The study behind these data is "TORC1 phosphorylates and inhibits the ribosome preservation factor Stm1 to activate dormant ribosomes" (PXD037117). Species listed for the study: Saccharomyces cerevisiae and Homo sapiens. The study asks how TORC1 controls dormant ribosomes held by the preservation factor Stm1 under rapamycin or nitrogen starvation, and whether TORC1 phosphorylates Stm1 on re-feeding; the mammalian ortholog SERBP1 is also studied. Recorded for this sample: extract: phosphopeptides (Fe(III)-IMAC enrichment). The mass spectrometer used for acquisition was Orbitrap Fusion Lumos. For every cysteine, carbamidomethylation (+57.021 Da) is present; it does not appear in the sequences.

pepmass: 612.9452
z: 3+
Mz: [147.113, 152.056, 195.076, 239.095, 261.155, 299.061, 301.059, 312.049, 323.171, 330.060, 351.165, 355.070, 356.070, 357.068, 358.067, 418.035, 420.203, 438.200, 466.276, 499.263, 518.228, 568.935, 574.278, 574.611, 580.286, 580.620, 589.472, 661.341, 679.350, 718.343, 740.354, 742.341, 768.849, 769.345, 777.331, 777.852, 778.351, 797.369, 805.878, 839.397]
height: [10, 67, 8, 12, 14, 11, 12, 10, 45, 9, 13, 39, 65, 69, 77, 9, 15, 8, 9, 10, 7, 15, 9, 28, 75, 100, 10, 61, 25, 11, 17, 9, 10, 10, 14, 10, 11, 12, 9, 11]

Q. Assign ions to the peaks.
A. 147.113 -> y1 +K, 261.155 -> y2 +N, 499.263 -> y4 +TH, 742.341 -> y6 +EN, 839.397 -> y7 +P, 420.203 -> y7^2, 518.228 -> b4, 718.343 -> b6 +SL, 740.354 -> y13-98^2, 805.878 -> y14-98^2, 351.165 -> b6-17^2, 580.286 -> prec-98^3, 580.620 -> prec-98^3 M+1

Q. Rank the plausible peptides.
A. KMEESLIS[+79.9663]PENTHNK - 98%

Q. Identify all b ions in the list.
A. b4 and b6.

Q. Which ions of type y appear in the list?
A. y1, y2, y4, y6 and y7.

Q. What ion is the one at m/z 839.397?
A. m/z 839.397 represents y7, namely the last 7 residues (PENTHNK), charge 1+.